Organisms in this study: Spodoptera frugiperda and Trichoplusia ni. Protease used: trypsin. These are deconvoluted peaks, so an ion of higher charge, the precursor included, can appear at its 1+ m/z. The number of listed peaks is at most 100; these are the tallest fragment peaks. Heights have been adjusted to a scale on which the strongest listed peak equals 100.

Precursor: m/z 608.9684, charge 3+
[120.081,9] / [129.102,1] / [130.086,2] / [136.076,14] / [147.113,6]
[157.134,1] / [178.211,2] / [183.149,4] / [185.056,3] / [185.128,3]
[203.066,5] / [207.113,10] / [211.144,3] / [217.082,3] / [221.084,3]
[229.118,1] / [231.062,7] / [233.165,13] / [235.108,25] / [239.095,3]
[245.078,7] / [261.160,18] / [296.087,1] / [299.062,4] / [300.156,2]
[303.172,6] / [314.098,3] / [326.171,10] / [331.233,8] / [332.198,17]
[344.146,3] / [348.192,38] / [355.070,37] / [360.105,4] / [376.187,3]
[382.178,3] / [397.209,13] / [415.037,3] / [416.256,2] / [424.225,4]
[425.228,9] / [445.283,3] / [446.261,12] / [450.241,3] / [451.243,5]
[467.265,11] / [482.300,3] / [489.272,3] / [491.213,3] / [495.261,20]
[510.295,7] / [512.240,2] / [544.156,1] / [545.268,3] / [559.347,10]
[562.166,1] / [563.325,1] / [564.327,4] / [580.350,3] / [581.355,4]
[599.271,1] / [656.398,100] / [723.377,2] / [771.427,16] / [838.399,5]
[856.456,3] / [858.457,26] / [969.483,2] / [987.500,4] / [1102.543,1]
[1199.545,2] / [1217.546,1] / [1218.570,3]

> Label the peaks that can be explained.
y1 147.113
y3 331.233
y4 446.261
y5 559.347
y6 656.398
y7 771.427
y8 858.457
y9 987.500
y11 1217.546
b2 235.108
b3 348.192
b4 495.261
b6 723.377
b7 838.399
y1-H2O 129.102
y1-NH3 130.086
y9-H2O 969.483
y11-H2O 1199.545
a2 207.113
a4 467.265
AL-CO internal 157.134
PL-CO internal 183.149
SD-H2O internal 185.056
AL internal 185.128
SD internal 203.066
PL internal 211.144
ES internal 217.082
LD internal 229.118
DD internal 231.062
LF-CO internal 233.165
DE internal 245.078
LF internal 261.160
LDA internal 300.156
DPL internal 326.171
ALF internal 332.198
LDD internal 344.146
DDE internal 360.105
FLD internal 376.187
PLDA internal 397.209
ALFL internal 445.283
LFLD internal 489.272
FLDD internal 491.213
PLDAL internal 510.295
imm(F) 120.081
imm(Y) 136.076

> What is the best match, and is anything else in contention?
YALFLDDESDPLDALK
Confidence: high, 99%
Could also be: -

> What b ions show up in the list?
b2, b3, b4, b6 and b7.